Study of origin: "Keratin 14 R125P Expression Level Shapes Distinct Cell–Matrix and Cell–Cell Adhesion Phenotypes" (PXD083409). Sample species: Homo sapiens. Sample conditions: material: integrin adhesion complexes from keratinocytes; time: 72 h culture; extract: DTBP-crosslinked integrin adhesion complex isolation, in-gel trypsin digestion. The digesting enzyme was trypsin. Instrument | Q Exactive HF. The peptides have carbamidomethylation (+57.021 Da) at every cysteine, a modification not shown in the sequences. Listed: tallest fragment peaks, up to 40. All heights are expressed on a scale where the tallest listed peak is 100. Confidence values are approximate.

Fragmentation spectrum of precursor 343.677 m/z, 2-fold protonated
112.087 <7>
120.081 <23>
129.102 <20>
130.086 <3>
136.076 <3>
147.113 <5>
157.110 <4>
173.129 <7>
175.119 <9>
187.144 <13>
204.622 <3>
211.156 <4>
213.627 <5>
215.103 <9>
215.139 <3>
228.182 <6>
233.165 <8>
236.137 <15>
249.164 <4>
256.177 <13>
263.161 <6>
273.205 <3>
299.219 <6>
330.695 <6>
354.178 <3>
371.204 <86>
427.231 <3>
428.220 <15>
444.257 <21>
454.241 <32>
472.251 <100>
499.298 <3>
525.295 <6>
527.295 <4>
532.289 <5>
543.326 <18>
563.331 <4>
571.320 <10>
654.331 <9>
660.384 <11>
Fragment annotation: {"y(1)+ +K": 147.113, "y(5)+": 472.251, "y(6)+ +V": 571.320, "b(2)+ +DV": 215.103, "y(1)-H2O+": 129.102, "y(1)-NH3+": 130.086}
Putative peptide: DVNPGGK, probable, 85%
Share of listed intensity explained: 28% | Protein match: Serine/arginine repetitive matrix protein 2 (SRRM2, Q9UQ35) | Location: 102-108 | Measured neutral mass: 685.339 Da | Residues whose order the peaks leave open: N3-G6